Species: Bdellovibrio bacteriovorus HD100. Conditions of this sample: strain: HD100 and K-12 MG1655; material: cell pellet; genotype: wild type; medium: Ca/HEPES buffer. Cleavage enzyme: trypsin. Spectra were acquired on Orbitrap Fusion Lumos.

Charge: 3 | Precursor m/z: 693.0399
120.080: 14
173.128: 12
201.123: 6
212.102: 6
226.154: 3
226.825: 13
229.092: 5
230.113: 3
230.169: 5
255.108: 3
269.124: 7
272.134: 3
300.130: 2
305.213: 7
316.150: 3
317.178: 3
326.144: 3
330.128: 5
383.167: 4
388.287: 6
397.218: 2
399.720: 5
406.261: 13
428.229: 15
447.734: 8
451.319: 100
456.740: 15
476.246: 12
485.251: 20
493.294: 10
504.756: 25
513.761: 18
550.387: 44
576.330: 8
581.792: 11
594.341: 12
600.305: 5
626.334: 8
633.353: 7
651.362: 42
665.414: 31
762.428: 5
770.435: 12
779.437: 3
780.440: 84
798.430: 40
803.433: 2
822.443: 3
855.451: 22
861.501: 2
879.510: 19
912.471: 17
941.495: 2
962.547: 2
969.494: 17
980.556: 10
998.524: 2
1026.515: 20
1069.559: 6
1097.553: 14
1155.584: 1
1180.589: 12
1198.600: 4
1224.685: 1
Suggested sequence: [TMTpro]-TSTGFGGGGATVDDVK[TMTpro] - 0.99
Mods: a TMTpro tag on the N-terminus and a TMTpro tag on K16
Molecular formula: C77[13C]14H147N19[15N]4O31
Mass error: -0.3 ppm
Intensity explained: 75%
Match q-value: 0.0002
Protein: Deoxyribose-phosphate aldolase (deoC, Q6MGR8)
Position in protein: 152-167
Taxon: Bdellovibrio bacteriovorus
Order not shown by the fragments: none
Peak identities: 451.32 = y1, 550.39 = y2, 665.41 = y3, 780.44 = y4, 879.51 = y5, 980.56 = y6, 406.26 = b1, 493.29 = b2, 594.34 = b3, 651.36 = b4, 798.43 = b5, 855.45 = b6, 912.47 = b7, 969.49 = b8, 1026.52 = b9, 1097.55 = b10, 1198.60 = b11, 762.43 = y4-H2O, 861.50 = y5-H2O, 962.55 = y6-H2O, 576.33 = b3-H2O, 633.35 = b4-H2O, 1180.59 = b11-H2O, 770.44 = a5, 941.50 = a8, 998.52 = a9, 1069.56 = a10, 173.13 = int(TV-CO), 201.12 = int(TV), 212.10 = int(GAT-H2O), 229.09 = int(GGGG), 230.11 = int(GAT), 316.15 = int(TVD), 330.13 = int(VDD), 120.08 = imm F, 305.21 = cleaved tag